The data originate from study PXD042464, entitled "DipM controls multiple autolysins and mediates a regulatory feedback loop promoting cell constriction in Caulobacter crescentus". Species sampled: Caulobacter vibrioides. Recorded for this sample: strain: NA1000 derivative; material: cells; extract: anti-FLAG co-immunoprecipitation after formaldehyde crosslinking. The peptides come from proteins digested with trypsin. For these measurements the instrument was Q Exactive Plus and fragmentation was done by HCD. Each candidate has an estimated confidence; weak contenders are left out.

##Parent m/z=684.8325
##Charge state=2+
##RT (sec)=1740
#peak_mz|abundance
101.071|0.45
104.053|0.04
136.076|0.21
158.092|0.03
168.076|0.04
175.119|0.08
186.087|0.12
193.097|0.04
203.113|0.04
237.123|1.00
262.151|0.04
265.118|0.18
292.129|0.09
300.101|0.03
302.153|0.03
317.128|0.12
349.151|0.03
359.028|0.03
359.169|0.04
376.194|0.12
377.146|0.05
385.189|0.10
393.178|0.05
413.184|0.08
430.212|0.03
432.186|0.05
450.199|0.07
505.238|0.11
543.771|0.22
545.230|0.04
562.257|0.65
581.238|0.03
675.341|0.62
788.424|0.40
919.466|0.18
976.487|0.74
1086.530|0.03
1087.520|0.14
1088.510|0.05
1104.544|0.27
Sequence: TYQGMIIGENSR, very high
Chemical formula: C57H93N17O20S
Explained intensity: 93%
Protein match: Large ribosomal subunit assembly factor BipA (bipA, A0A0H3C6J8)
Species: Caulobacter vibrioides
Precursor neutral mass: 1367.650 Da
Order not fixed by the main ion series: T1-Y2
Identified fragments:
- y1, 175.119
- y2, 262.151
- y3, 376.194
- y4, 505.238
- y5, 562.257
- y6, 675.341
- y7, 788.424
- y8, 919.466
- y9, 976.487
- y10, 1104.544
- b2, 265.118
- b3, 393.178
- b4, 450.199
- b5, 581.238
- y1-NH3, 158.092
- y3-NH3, 359.169
- y5-NH3, 545.230
- y10-H2O, 1086.530
- y10-NH3, 1087.520
- y10-H2O++, 543.771
- b4-H2O, 432.186
- a2, 237.123
- internal-QG, 186.087
- internal-YQ, 292.129
- internal-GMI, 302.153
- internal-QGM, 317.128
- internal-YQG, 349.151
- internal-QGMI, 430.212
- immonium Q, 101.071
- immonium M, 104.053
- immonium Y, 136.076